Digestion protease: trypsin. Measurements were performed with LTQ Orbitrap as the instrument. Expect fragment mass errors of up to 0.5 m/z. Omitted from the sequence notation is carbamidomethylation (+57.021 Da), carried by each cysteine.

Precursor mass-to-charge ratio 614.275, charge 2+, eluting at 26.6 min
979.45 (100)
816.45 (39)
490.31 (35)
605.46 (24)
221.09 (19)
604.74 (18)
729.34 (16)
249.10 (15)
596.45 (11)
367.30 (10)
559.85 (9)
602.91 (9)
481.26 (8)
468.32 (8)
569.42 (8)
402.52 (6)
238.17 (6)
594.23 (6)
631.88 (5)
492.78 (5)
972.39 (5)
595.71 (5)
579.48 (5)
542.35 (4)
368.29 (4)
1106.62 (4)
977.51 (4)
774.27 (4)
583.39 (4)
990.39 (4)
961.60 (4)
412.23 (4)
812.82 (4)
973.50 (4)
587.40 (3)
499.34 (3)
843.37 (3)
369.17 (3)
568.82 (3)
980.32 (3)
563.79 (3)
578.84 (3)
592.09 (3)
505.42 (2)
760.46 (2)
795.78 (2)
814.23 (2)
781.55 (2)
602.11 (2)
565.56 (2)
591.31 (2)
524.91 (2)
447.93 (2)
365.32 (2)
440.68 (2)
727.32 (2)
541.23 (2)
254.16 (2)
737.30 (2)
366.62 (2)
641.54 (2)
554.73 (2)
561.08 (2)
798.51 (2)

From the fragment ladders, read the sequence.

Precursor: m/z 614.275; charge: 2+; neutral mass: 1226.535 Da.

Reading the y ions from the C-terminus, with water plus a proton (19.018) as the start:
y? 238.17: +219.15 = an unresolved gap
y? 367.30: +129.13 = E
y? 468.32: +101.02 = T
y? 569.42: +101.10 = T
y? 729.34: +159.92 = C(+57.02)
y? 816.45: +87.11 = S
y? 979.45: +163.00 = Y
Last y ion to whole peptide (MH+): 248.09 = a gap, perhaps F + T, or M(+15.99) + T

b series read N-terminus first; origin at a proton (1.007):
b2 249.10: +248.09 = a gap, perhaps F + T, or M(+15.99) + T
b3 412.23: +163.13 = Y
b4 499.34: +87.11 = S
b6 760.46: +261.12 = a gap, perhaps C(+57.02) + T, or F + N, or M(+15.99) + N
b8 990.39: +229.93 = a gap, perhaps D + D, or E + T, or M + V
Step from the last b ion to MH+ less water: 219.14 = an unresolved gap

Putting the steps together: <gap 248.09>YSCTTE<gap 219.15>. This is not a full sequence.

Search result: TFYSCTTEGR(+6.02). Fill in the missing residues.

248.09 = TF (calculated 248.116)
219.15 = GR(+6.02) (calculated 219.143)
The peptide's calculated mass is 1226.533 Da.

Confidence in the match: almost certain
Fragment annotation: 221.09 -> a2 or y2-NH3, 238.17 -> y2, 249.10 -> b2, 365.32 -> y6²⁺, 367.30 -> y3, 412.23 -> b3, 468.32 -> y4, 481.26 -> b4-H2O, 490.31 -> y8²⁺, 499.34 -> b4, 563.79 -> y9²⁺, 569.42 -> y5, 605.46 -> precursor-H2O²⁺, 729.34 -> y6, 760.46 -> b6, 816.45 -> y7, 843.37 -> b7-H2O, 972.39 -> b8-H2O, 973.50 -> b8-H2O+i, 979.45 -> y8, 980.32 -> y8+i, 990.39 -> b8